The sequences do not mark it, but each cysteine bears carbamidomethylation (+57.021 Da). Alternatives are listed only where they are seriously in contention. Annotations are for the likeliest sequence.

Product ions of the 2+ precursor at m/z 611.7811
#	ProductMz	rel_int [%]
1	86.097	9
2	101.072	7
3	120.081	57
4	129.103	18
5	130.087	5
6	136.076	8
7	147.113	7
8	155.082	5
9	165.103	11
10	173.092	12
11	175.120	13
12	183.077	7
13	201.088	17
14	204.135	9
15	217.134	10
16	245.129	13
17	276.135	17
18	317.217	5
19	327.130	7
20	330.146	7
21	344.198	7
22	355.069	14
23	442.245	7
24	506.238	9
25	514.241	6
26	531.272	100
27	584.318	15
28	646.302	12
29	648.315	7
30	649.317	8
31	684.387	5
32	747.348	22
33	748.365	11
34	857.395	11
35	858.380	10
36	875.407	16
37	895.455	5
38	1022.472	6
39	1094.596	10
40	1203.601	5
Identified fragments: y_1 at 175.120 | y_4 at 531.272 | y_5 at 646.302 | y_6 at 747.348 | y_7 at 875.407 | y_8 at 1022.472 | b_2 at 201.088 | y_4-NH3 at 514.241 | y_7-H2O at 857.395 | y_7-NH3 at 858.380 | b_2-H2O at 183.077 | b_3-H2O at 330.146 | a_2 at 173.092 | int(FQ) at 276.135 | immonium Q at 101.072 | immonium F at 120.081
Call: EAFQTDPMQR
P(correct): 99%
Modifications: none; Molecular formula: C51H79N15O18S; Explained intensity: 61%; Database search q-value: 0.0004; Neutral mass: 1221.548 Da; Stretches of unproven order: E1-A2, P7-Q9

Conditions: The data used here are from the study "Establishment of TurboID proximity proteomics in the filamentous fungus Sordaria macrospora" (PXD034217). Species sampled: Sordaria macrospora. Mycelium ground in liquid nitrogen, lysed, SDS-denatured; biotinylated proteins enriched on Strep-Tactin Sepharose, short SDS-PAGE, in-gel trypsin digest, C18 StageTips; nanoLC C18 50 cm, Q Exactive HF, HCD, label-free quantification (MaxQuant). Recorded for this sample: material: mycelium; medium: Sordaria Westergaard's medium with 50 nM biotin and 40 mg/L arginine; time: 4 days growth; treatment: biotin boost 10 µM, 30 min; extract: biotin affinity purification (Strep-Tactin). Protein digestion was performed with trypsin. The spectra were recorded on Q Exactive HF. The peak lists were processed by MaxQuant, which moves fragments of known charge to their 1+ m/z.